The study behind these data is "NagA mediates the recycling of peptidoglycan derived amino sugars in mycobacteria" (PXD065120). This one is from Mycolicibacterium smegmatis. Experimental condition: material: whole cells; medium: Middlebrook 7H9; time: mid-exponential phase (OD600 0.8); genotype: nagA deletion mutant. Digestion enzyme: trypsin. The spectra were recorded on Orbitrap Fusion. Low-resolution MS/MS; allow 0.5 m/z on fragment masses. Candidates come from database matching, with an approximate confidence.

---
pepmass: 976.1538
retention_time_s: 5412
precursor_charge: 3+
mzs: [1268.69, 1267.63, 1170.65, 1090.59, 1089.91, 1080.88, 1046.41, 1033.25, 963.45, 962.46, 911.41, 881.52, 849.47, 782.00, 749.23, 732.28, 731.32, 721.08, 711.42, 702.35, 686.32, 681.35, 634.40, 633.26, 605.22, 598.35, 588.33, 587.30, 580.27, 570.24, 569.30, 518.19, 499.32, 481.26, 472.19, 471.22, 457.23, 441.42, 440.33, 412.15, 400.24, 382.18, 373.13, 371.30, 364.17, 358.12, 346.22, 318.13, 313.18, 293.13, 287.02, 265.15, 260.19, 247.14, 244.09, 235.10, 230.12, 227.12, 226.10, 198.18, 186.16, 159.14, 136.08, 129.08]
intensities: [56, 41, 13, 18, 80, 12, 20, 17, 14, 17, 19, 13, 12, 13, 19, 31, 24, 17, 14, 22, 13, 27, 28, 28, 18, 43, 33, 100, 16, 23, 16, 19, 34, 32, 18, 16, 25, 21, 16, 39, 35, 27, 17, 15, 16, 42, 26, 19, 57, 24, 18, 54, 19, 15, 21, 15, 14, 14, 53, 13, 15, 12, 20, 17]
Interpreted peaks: y1-H2O = 129.08; immonium Y = 136.08; y2 = 260.19; a2 = 265.15; b2 = 293.13; b3-H2O = 346.22; b3 = 364.17; y3-H2O = 371.30; y4-H2O = 472.19; b5-H2O = 518.19; y5-H2O = 569.30; y5-NH3 = 570.24; y5 = 587.30; y5 13C = 588.33; b6-NH3 = 633.26; y6 = 702.35; b7-H2O = 731.32; b7-NH3 = 732.28; b7 = 749.23; y14-H2O++ = 782.00; y7 = 849.47; y8 = 962.46; y8 13C = 963.45; y20++ = 1089.91; y10 or b22++ = 1170.65; y11 = 1267.63
Interpretation: EYAGDNVPQSSVVIAEPHALFDPTELK - 90%
PTMs: none
Formula: C131H200N32O44
Theoretical neutral mass: 2925.4396 Da
Share of listed intensity explained: 44%
Cleavages seen: 9 of 26
Residues whose order the peaks leave open: E1-Y2, G4-V7, P8-E16, P17-A19, P23-E25, L26-K27